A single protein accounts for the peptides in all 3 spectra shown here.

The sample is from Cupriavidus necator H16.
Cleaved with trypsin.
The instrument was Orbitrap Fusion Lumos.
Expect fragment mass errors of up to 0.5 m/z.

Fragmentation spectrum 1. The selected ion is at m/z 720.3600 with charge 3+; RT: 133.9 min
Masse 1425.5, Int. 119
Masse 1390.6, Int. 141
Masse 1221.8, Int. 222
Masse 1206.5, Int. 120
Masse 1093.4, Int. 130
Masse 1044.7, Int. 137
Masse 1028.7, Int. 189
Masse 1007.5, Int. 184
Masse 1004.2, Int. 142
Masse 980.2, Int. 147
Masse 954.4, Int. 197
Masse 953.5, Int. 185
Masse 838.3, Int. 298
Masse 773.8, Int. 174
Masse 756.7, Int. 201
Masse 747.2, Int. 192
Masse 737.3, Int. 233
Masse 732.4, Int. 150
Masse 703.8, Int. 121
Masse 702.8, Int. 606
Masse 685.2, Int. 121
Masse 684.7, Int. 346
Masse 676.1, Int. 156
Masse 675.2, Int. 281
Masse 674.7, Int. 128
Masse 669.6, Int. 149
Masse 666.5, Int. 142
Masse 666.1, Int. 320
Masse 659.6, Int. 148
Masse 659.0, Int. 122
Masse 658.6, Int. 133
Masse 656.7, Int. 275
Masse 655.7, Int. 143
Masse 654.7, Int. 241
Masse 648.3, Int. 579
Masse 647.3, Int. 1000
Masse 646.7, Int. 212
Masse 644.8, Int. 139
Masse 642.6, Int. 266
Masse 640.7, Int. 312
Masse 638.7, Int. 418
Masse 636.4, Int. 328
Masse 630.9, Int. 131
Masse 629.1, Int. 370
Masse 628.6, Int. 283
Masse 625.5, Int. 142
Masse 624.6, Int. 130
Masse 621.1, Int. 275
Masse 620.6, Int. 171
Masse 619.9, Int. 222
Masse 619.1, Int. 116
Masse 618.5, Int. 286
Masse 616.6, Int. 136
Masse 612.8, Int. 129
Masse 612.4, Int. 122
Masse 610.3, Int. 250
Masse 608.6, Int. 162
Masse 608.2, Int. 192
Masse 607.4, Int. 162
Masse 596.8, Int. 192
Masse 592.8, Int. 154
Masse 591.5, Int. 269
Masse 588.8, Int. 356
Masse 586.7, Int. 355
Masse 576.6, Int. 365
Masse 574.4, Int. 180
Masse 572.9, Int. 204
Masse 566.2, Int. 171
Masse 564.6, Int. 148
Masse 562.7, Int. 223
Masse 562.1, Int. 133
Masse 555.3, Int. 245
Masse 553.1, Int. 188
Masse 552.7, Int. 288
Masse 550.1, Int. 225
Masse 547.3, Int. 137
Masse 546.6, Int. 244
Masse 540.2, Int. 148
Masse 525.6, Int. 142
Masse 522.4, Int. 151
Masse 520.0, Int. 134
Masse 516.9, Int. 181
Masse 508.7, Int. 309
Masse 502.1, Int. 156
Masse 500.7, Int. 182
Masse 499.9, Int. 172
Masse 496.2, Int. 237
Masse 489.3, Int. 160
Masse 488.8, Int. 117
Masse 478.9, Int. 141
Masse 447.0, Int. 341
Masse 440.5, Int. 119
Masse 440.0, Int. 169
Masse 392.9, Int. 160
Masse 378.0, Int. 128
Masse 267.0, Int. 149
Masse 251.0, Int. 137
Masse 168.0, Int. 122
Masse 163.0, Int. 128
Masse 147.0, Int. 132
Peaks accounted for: b6+ 647.3 | b13-H2O++ 702.8 | y6+ 666.1 | y8+ 838.3 | y11++ 591.5 | y4+ 496.2 | y7+ 737.3 | y14++ 756.7 | b14++ 747.2 | y5+ 553.1 | y9+ 953.5 | b2+ 267.0 | y1+ 147.0 | b10+ 1093.4 | b11+ 1206.5
Sequence: HEGPLLPSFDLDTALGGYEK
Confidence: near certain, 99%
Next best: n/a

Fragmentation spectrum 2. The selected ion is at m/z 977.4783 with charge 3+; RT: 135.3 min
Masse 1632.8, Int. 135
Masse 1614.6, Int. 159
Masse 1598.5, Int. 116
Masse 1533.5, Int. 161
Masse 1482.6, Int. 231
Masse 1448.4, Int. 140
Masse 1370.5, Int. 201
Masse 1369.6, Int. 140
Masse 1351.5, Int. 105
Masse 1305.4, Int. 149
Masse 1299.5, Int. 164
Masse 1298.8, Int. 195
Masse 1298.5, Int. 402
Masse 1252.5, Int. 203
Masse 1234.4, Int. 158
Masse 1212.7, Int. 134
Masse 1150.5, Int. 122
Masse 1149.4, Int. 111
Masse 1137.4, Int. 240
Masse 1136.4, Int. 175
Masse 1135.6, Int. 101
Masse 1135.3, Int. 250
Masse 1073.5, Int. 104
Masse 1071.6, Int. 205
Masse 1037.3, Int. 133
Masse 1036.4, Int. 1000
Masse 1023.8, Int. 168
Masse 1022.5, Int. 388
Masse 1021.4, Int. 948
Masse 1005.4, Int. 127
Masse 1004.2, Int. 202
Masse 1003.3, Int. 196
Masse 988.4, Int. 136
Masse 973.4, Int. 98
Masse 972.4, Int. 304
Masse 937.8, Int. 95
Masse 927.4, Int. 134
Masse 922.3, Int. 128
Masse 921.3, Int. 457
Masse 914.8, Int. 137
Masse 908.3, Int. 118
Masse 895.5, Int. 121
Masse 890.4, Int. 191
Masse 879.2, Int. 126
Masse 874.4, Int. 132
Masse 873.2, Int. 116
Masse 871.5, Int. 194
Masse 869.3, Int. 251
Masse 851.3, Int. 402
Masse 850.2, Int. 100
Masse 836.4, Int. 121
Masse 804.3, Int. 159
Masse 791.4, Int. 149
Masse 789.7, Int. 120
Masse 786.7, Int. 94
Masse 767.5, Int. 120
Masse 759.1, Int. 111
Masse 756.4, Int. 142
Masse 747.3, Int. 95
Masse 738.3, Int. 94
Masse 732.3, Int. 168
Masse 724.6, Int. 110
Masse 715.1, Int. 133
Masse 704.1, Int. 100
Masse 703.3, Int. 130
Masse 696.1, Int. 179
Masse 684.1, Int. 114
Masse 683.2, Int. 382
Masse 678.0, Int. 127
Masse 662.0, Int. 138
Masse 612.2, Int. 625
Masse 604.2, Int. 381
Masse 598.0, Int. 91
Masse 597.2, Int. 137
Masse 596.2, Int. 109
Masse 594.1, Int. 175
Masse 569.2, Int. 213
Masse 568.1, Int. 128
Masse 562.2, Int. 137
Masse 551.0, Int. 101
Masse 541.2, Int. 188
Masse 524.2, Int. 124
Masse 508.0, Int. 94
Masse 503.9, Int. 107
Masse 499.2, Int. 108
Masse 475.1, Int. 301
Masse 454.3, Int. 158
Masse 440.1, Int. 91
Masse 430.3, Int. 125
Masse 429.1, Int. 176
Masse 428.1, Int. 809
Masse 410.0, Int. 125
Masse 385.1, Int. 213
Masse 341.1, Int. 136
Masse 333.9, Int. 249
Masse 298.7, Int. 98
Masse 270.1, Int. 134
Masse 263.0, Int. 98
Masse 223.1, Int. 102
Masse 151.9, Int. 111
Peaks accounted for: y9+ 1036.4 | b11+ 1021.4 | y8+ 921.3 | b9+ 851.3 | y11+ 1298.5 | b11+ 13C 1022.5 | b7+ 683.2 | y5+ 604.2 | y4+ 475.1 | y10+ 1135.3 | y13+ 1482.6 | b4+ 385.1 | b6+ 569.2 | a6+ 541.2 | y12+ or b27-H2O++ 1369.6 | b17+ 1632.8 | y9+ 13C 1037.3 | y6+ 703.3 | y8+ 13C 922.3 | b10+ 908.3 | b7+ 13C 684.1 | y12-H2O+ 1351.5 | y7+ 850.2
Sequence: SPAEIANPAGLPSQDIAYVDAM(ox)VESNVR
Confidence: near certain, 98%
Next best: n/a

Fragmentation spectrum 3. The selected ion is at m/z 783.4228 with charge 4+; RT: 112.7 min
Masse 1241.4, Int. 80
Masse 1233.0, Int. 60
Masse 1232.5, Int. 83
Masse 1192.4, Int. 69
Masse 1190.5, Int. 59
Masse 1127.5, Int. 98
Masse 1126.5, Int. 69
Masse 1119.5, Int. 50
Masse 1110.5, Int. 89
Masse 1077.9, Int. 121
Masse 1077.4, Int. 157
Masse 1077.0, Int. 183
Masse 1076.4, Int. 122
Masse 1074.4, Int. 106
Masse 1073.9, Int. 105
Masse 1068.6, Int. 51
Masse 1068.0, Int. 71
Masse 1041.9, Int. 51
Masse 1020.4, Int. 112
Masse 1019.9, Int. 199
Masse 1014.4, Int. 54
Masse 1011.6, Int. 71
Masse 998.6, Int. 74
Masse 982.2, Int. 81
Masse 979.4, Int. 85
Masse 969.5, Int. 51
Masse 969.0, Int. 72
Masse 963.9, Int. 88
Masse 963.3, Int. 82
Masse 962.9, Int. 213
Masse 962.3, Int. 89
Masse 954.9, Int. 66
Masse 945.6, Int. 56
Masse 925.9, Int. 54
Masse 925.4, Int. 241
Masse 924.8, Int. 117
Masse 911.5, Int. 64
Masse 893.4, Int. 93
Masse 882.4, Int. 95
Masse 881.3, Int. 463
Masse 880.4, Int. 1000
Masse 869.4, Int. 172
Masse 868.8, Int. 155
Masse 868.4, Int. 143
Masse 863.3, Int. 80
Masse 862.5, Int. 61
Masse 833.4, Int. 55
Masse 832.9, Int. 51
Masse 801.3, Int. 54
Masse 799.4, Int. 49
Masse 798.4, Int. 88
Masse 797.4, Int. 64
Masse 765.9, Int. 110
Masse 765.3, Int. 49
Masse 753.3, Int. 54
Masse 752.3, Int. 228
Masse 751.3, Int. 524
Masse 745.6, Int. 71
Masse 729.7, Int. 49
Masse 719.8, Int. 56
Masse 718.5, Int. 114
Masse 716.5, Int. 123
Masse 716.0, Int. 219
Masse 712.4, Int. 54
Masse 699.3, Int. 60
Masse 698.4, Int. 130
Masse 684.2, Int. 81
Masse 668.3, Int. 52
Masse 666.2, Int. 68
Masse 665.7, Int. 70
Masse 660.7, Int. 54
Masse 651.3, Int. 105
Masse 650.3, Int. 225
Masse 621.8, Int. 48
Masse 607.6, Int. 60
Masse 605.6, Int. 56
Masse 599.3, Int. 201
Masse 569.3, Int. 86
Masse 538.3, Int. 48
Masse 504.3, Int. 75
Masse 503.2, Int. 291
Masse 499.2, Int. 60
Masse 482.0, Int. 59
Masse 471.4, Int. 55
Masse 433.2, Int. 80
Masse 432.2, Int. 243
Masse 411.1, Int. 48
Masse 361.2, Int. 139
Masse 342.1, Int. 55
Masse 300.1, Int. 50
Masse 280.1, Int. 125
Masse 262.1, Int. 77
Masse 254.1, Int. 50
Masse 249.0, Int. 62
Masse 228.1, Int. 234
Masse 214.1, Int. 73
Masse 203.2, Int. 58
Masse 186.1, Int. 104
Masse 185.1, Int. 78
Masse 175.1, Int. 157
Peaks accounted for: y8+ 880.4 | y7+ 751.3 | y8+ 13C 881.3 | y5+ 503.2 | y4+ 432.2 | b2+ 228.1 | y7+ 13C 752.3 | y6+ 650.3 | b16++ 869.4 | y1+ 175.1 | y3+ 361.2 | y10-NH3+ or b20++ 1076.4 | y6+ 13C 651.3 | b8+ 893.4 | y21-H2O++ 1110.5 | b5+ 569.3 | y9+ 979.4 | y4+ 13C 433.2 | y2+ 262.1 | y5+ 13C 504.3 | y8-H2O+ 862.5 | y18++ 945.6 | y21++ 1119.5
Sequence: VKPPFPVQQGYLGKPTSVNNVETFAAVSR
Confidence: near certain, 99%
Next best: n/a

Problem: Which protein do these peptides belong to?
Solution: NAD-reducing hydrogenase HoxS subunit alpha (hoxF, P22317).

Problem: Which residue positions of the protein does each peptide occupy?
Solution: SPAEIANPAGLPSQDIAYVDAMVESNVR (153-180), VKPPFPVQQGYLGKPTSVNNVETFAAVSR (357-385), HEGPLLPSFDLDTALGGYEK (573-592).

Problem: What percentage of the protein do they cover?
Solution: Residue count: 77 covered of 602 total (13%).